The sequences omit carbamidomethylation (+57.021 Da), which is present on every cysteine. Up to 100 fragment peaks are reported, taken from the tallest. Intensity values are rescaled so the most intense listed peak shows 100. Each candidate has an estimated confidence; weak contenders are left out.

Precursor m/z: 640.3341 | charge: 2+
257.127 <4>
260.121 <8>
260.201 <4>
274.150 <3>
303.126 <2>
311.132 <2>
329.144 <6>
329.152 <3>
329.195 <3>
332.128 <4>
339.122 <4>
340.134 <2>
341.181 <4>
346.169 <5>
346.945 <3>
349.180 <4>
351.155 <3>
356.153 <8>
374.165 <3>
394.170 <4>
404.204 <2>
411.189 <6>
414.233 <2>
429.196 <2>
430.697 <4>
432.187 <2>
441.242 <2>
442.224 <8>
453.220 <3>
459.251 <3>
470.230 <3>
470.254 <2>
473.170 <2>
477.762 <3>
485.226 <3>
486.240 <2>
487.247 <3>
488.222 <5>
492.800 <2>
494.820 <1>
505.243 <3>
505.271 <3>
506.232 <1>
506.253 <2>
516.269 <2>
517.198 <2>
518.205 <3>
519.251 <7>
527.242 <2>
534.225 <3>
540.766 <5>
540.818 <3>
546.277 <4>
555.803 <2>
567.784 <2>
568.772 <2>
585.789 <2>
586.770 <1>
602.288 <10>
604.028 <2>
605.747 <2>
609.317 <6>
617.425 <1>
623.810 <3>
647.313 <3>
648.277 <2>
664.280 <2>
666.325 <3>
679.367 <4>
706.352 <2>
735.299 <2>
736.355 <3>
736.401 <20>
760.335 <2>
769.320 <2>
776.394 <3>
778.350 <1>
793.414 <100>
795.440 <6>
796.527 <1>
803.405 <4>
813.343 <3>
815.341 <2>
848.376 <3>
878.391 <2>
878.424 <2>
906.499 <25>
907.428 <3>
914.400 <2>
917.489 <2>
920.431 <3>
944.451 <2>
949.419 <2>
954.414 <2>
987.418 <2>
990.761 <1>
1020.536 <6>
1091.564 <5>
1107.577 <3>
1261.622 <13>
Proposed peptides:
  TASNIGGYNAAIK: 99%
Precursor error: -2.5 ppm
Cleavages seen: 9 of 12
Protein: RAB3 GTPase activating non-catalytic protein subunit 2 (RAB3GAP2, A0AAA9T768)
Position in protein: 286-298
Protein's organism: Bos taurus
Observed mass: 1278.654 Da
Peak labels: 260.121 (b3), 260.201 (y2), 346.169 (a4), 356.153 (b4-H2O), 374.165 (b4), 459.251 (a5), 470.230 (b5-NH3), 487.247 (b5), 527.242 (b6-NH3), 679.367 (y6), 736.401 (y7), 776.394 (y8-NH3), 793.414 (y8), 878.391 (b9), 906.499 (y9), 949.419 (b10), 1020.536 (y10), 1107.577 (y11)

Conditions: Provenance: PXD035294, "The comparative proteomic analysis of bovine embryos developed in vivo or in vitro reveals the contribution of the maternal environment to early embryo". Organism(s): Bos taurus. Recorded for this sample: material: pool of 4 embryos; time: 4-6 cell stage. The protein sample was treated with trypsin for digestion. Note that the instrument was timsTOF.